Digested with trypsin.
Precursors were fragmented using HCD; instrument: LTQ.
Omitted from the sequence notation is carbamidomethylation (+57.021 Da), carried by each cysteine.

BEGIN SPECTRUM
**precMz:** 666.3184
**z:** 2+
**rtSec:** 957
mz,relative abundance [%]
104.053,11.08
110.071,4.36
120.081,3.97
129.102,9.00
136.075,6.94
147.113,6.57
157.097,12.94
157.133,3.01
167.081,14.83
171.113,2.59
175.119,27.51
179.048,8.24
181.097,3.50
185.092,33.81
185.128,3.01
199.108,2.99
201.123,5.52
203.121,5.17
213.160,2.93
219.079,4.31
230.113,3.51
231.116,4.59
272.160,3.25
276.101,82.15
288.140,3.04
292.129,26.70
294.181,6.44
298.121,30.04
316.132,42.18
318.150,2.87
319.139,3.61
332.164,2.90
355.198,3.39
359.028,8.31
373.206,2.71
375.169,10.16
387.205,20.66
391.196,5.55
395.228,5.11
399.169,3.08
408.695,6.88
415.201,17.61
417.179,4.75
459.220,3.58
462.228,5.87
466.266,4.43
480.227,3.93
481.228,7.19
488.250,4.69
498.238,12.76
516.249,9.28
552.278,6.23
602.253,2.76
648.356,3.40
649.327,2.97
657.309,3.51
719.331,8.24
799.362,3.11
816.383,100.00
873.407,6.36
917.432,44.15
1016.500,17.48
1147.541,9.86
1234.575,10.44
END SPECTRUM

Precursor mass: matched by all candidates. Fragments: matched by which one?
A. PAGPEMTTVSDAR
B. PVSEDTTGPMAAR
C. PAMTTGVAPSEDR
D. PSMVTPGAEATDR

Best fit: D
Matched b and y ion counts: 2 for A, 2 for B, 2 for C and 15 for D.

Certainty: secure
Ion assignments:
m/z 104.05: imm M
m/z 157.10: a2+
m/z 167.08: b2-H2O+
m/z 171.11: internal TP-CO
m/z 175.12: y1+
m/z 181.10: internal TP-H2O
m/z 185.09: b2+
m/z 199.11: internal TP
m/z 201.12: internal VT
m/z 203.12: internal MV-CO
m/z 219.08: internal SM
m/z 231.12: internal MV
m/z 288.14: a3+
m/z 298.12: b3-H2O+
m/z 316.13: b3+
m/z 318.15: internal SMV
m/z 332.16: internal MVT
m/z 355.20: internal VTPG
m/z 387.21: a4+
m/z 391.20: y3+
m/z 408.70: y8++
m/z 415.20: b4+
m/z 459.22: y9++
m/z 462.23: y4+
m/z 488.25: a5+
m/z 498.24: b5-H2O+
m/z 516.25: b5+
m/z 657.31: precursor-H2O++
m/z 719.33: y7+
m/z 799.36: y8-NH3+
m/z 816.38: y8+
m/z 917.43: y9+
m/z 1016.50: y10+
m/z 1147.54: y11+
m/z 1234.58: y12+